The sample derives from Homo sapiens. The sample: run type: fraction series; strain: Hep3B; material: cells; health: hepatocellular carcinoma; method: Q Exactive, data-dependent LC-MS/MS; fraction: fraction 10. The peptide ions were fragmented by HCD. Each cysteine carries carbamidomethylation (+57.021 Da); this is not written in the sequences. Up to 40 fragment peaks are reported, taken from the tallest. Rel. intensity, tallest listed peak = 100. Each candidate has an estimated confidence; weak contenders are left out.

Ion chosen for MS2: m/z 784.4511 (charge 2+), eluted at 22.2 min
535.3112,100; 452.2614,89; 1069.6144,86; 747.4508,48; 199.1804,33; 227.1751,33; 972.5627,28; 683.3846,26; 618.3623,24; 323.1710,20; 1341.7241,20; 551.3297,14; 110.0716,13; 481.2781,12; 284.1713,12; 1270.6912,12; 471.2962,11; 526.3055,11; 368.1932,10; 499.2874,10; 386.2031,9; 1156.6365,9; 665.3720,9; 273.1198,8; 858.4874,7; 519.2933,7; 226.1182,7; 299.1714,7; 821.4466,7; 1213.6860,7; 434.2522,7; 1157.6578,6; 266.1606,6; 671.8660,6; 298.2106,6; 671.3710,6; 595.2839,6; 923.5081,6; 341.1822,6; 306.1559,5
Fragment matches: {"284.1713": "y2", "452.2614": "y4", "551.3297": "y5", "747.4508": "y7", "972.5627": "y9", "1069.6144": "y10", "535.3112": "y10²⁺", "1156.6365": "y11", "1270.6912": "y13", "1341.7241": "y14", "671.3710": "y14²⁺", "227.1751": "b2", "298.2106": "b3", "499.2874": "b6", "821.4466": "b9", "1213.6860": "b13", "266.1606": "y2-H2O", "434.2522": "y4-H2O", "858.4874": "y8-NH3", "481.2781": "b6-H2O", "199.1804": "a2", "226.1182": "internal PQ", "273.1198": "internal AGGS", "299.1714": "internal LAGG", "306.1559": "internal PAH", "323.1710": "internal PPQ", "519.2933": "internal PPQPV", "618.3623": "internal PPQPVV", "110.0716": "imm. H"}
Peptide: LLAGGSPPQPVVPAHK
Reliability: firm
Mods: none
Monoisotopic mass: 1566.8882 Da
Cleavages seen: 10 of 15
From protein: Nucleoporin NUP35 (NUP35, Q8NFH5)
Taxon: Homo sapiens
Observed mass: 1566.888 Da
Order not shown by the fragments: P8-Q9, P10-V11, H15-K16